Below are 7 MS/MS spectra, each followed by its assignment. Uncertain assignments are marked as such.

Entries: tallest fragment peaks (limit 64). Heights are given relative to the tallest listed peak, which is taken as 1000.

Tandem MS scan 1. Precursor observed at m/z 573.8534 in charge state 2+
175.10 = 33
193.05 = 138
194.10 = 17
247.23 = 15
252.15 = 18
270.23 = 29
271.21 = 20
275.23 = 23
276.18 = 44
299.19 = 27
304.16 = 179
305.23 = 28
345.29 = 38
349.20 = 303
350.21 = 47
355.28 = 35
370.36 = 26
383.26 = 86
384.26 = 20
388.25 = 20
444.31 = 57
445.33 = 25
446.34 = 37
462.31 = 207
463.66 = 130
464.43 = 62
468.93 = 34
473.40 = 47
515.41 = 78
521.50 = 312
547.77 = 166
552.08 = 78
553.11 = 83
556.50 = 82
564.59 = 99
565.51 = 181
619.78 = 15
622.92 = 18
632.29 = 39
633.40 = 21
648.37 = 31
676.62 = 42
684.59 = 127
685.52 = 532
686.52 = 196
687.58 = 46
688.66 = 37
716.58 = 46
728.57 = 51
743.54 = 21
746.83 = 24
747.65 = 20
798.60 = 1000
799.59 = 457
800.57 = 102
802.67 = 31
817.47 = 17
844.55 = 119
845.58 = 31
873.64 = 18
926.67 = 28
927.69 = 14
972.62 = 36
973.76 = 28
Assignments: y1 175.10 | a1 193.05 | y3 345.29 | b2 349.20 | b2 M+1 350.21 | b3-H2O 444.31 | b3 462.31 | y5 515.41 | y7 685.52 | y7 M+1 686.52 | y8 798.60 | y8 M+1 799.59 | b7 802.67 | b8 873.64 | y9 926.67 | y9 M+1 927.69 | b9 972.62 | b9 M+1 973.76
Sequence: [Carbamidomethyl]-YKLLGGLAVR (strong)
Precursor error: +0.1 ppm; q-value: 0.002

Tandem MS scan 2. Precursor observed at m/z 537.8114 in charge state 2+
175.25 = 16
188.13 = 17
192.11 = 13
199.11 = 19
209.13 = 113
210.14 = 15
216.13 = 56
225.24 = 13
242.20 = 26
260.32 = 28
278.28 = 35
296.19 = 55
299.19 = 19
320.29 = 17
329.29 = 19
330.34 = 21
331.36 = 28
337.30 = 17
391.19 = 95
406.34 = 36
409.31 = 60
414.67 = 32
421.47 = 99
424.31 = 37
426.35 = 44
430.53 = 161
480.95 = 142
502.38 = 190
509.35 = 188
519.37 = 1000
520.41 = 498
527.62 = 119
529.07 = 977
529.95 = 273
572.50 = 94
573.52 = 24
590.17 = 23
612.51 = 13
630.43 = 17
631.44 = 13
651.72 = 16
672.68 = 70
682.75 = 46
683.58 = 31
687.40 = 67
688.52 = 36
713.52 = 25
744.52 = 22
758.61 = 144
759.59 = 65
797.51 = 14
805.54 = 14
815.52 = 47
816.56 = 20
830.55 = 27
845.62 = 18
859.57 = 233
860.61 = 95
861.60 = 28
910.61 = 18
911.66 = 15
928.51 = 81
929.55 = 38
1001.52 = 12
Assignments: b2 216.13 | y2-H2O 242.20 | y2 260.32 | y3 331.36 | y8-H2O^2 421.47 | y4-H2O 426.35 | y8^2 430.53 | y9^2 480.95 | p-H2O^2 529.07 | y5 572.50 | y5 M+1 573.52 | y6 687.40 | y6 M+1 688.52 | b7 744.52 | y7 758.61 | y7 M+1 759.59 | b8 815.52 | b8 M+1 816.56 | y8 859.57 | y8 M+1 860.61 | b9 928.51 | b9 M+1 929.55
Sequence: NTTADKLAIK (strong)
Precursor error: +0.2 ppm

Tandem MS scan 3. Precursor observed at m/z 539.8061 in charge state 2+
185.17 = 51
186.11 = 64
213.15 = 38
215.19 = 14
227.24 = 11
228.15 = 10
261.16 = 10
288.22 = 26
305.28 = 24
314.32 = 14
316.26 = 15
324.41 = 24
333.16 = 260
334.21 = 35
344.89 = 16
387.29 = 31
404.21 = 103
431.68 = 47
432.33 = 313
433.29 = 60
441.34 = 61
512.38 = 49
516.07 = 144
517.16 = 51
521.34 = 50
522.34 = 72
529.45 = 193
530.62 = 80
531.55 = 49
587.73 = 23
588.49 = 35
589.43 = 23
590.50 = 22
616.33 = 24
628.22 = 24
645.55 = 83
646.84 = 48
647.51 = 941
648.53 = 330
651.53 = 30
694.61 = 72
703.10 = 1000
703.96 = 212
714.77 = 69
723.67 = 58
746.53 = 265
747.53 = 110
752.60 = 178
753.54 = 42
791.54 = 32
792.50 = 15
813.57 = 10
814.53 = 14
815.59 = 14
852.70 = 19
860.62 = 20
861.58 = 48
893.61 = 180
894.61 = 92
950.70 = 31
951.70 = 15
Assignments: b2 186.11 | y2 288.22 | a3 305.28 | y5^2 324.41 | b3 333.16 | a4 404.21 | b4 432.33 | b5 529.45 | b5 M+1 530.62 | y5 647.51 | y5 M+1 648.53 | y6 746.53 | y6 M+1 747.53 | b7 791.54 | b7 M+1 792.50 | y7 893.61 | y7 M+1 894.61 | y8 950.70 | y8 M+1 951.70
Sequence: [Carbamidomethyl]-AGFVPVYLR (strong)
Precursor error: +0.5 ppm; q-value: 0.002

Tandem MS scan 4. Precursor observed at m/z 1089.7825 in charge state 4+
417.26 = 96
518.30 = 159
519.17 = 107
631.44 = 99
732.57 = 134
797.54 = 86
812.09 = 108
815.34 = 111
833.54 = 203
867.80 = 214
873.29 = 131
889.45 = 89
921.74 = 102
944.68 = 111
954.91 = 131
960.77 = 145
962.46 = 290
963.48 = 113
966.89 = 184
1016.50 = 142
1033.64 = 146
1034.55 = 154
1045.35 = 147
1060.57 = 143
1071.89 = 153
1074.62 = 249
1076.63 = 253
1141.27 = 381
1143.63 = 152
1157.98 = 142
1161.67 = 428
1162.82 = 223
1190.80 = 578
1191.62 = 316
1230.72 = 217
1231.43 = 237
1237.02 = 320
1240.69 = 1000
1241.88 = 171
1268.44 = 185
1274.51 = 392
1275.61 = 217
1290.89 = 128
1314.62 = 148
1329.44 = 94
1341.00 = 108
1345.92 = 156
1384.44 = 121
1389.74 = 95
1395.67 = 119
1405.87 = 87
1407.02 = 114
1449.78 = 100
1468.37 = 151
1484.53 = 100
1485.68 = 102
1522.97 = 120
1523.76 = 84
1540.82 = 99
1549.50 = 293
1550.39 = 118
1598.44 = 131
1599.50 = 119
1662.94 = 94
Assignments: none made
Sequence: no confident match

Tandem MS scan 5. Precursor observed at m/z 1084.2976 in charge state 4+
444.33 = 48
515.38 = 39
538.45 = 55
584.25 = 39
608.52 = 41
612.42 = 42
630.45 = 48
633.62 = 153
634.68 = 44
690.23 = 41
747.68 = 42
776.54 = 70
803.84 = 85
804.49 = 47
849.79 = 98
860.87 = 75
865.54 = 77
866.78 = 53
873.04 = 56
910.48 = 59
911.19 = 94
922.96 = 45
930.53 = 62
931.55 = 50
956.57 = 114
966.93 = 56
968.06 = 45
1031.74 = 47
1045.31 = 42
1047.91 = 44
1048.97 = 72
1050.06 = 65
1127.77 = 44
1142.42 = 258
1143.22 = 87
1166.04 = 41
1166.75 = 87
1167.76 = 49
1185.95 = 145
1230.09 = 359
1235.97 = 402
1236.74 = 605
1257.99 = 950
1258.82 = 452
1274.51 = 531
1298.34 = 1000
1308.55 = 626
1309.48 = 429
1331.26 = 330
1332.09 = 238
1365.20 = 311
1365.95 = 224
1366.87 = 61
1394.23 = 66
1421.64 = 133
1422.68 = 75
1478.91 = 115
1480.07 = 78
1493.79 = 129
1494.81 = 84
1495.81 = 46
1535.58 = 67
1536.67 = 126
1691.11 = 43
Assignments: none made
Sequence: unassigned

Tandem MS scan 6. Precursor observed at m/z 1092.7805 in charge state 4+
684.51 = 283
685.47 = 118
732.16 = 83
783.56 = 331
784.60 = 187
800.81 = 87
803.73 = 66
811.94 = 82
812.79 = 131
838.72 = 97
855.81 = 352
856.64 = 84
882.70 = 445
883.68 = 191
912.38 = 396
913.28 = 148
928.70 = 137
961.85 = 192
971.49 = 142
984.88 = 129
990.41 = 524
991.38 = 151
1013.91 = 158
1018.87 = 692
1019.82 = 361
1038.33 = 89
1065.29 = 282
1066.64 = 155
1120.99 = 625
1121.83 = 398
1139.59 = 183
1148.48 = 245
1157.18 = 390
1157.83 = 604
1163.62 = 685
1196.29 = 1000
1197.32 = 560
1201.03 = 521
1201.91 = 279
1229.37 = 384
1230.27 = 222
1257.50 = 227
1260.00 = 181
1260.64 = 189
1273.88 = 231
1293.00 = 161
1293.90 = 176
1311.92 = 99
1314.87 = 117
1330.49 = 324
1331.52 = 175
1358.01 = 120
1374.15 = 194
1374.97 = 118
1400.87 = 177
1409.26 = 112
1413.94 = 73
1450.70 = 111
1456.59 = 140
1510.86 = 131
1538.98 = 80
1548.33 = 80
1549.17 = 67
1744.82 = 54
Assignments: y18^2 928.70 | y27^3 971.49 | y19^2 984.88 | y11-NH3 1148.48 | y12-H2O 1260.64 | y37^3 1413.94 | b11 or y27^2 1456.59
Sequence: KIC[Carbamidomethyl]NHPYMFQHIEESFAEHLGYSNGVINGAELYRASGK at M+1 (very weak)

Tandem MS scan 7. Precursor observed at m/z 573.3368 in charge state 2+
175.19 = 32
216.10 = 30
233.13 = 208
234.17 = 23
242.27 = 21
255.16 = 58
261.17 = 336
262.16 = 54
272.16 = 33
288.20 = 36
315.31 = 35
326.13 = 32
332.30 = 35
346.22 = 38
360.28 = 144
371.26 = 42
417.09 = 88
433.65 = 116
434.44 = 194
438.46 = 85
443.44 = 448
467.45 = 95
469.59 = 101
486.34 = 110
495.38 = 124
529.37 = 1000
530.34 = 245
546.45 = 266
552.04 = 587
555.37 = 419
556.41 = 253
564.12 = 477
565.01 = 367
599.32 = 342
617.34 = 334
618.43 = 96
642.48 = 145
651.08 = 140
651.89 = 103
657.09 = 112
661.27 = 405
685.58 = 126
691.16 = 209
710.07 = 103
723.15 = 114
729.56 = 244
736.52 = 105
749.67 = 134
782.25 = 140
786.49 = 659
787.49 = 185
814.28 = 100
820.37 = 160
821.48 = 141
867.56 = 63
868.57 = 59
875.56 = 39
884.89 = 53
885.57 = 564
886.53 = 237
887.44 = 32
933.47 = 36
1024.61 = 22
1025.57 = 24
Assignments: a2 233.13 | y2 or b2 261.17 | a3 332.30 | b3 360.28 | y8-H2O^2 or b8-H2O^2 434.44 | y8^2 or b8^2 443.44 | b5-H2O 486.34 | y4 529.37 | y4 M+1 530.34 | p-H2O^2 564.12 | b6-H2O 599.32 | b6 617.34 | b6 M+1 618.43 | y5 642.48 | y6 729.56 | y7 786.49 | y7 M+1 787.49 | y8 885.57 | y8 M+1 886.53
Sequence: LFVGSIPK[Carbamyl]NK (weak); alternatively LFVGSIPKNK[Carbamyl] (weak)
These differ only in where the modification sits.

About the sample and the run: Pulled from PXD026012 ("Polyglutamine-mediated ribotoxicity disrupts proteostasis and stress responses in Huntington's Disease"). The study covers Homo sapiens and Mus musculus. The sample was digested using trypsin. Fragment masses are of low resolution, good to about 0.5 m/z.